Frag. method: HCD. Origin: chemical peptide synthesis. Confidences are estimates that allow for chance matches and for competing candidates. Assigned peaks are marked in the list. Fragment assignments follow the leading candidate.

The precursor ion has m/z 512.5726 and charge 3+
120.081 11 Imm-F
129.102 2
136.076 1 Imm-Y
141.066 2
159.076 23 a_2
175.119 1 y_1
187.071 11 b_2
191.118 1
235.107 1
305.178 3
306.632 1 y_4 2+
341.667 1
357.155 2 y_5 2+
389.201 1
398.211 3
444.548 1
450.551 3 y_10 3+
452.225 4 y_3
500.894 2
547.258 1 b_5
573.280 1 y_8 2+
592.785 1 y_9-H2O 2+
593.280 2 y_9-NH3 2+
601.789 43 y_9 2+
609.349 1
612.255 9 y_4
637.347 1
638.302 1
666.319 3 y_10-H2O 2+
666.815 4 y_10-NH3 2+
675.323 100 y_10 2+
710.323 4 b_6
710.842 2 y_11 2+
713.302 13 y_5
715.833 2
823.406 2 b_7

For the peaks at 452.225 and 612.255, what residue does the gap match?
The residue matching the gap of 160.030 is cysteine (C) with carbamidomethylation, residue mass 160.031.

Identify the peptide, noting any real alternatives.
{"DAFGRYITC(cam)NYR": 0.99}